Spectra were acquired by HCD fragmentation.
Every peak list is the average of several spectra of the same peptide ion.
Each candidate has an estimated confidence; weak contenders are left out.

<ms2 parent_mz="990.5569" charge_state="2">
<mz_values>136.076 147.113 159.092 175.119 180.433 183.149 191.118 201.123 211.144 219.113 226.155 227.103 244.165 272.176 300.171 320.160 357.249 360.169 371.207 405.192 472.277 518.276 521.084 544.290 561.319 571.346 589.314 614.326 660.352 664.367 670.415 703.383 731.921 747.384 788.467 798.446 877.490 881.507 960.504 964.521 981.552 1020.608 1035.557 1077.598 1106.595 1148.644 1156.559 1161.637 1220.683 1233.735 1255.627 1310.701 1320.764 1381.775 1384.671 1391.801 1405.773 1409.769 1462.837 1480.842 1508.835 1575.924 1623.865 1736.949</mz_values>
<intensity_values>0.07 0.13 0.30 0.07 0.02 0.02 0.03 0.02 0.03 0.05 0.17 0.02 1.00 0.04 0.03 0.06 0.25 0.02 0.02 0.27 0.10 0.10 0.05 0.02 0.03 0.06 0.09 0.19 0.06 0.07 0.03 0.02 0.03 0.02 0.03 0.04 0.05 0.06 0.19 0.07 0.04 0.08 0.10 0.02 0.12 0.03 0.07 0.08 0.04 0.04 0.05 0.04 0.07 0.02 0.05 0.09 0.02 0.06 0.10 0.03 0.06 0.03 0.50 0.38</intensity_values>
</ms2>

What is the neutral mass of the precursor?
Computed: 1979.099 Da. Method: (m/z − 1.00728) × 2.

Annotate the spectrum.
- 147.113: y1 +K
- 244.165: y2 +P
- 357.249: y3 +L
- 472.277: y4 +D
- 571.346: y5 +V
- 670.415: y6 +V
- 1020.608: y10
- 1233.735: y12 +GR
- 1320.764: y13 +S
- 1391.801: y14 +A
- 1462.837: y15 +A
- 731.921: y15++
- 1575.924: y16 +L
- 788.467: y16++
- 881.507: y17++ +W
- 219.113: b2 +AF
- 405.192: b3 +W
- 518.276: b4 +L
- 589.314: b5 +A
- 660.352: b6 +A
- 747.384: b7 +S
- 960.504: b9 +GR
- 1310.701: b13
- 1409.769: b14 +V
- 1508.835: b15 +V
- 1623.865: b16 +D
- 1736.949: b17 +L
- 226.155: y2-H2O
- 191.118: a2
- 561.319: a5
- 1381.775: a14
- 1480.842: a15
- 981.552: parent-H2O++
- 183.149: int. LP-CO
- 211.144: int. LP
- 272.176: int. WL-CO
- 300.171: int. WL
- 371.207: int. WLA
- 159.092: imm(W)

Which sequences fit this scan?
AFWLAASGRPGPVVVDLPK - 0.99

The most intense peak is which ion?
The identity of the m/z 244.165 peak is y2: the last 2 residues (PK), charge 1+.